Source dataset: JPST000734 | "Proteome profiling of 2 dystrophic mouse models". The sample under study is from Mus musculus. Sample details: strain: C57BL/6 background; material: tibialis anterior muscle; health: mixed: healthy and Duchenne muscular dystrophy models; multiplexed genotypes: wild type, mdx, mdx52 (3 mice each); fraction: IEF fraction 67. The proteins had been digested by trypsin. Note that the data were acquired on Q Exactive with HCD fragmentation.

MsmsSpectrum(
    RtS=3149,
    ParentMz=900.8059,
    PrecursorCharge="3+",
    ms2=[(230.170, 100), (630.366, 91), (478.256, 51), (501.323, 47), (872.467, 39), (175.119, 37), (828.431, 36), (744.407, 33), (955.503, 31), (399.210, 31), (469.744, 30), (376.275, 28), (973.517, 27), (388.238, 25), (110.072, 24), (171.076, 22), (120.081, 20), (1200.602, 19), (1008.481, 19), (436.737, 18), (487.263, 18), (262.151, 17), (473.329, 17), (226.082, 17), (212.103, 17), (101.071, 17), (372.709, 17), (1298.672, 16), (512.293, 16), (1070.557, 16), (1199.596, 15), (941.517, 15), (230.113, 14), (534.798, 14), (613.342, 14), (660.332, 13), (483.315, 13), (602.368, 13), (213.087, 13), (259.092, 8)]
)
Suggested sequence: (tmt)-ASLENQTLSTQVEELSQTLHSR (99%)
Modified residues: a TMT 6/10/11-plex tag on the N-terminus; Monoisotopic mass: 2699.3929 Da; Explained intensity: 73%; Cleavages seen: 17 of 21; Species: Mus musculus
Peak assignments: 230.170 -> tag ion, 630.366 -> b4+, 501.323 -> b3+, 872.467 -> b6+, 175.119 -> y1+, 828.431 -> y7+, 744.407 -> b5+, 955.503 -> b7-H2O+, 399.210 -> y3+, 973.517 -> b7+, 388.238 -> b2+, 110.072 -> immonium H, 1200.602 -> y21++, 262.151 -> y2+, 473.329 -> a3+, 212.103 -> int QT-H2O, 101.071 -> immonium Q, 1298.672 -> y11+, 512.293 -> y4+, 1070.557 -> y9+, 1199.596 -> y10+, 941.517 -> y8+, 230.113 -> int QT, 613.342 -> y5+, 483.315 -> b3-H2O+, 602.368 -> a4+, 259.092 -> int EE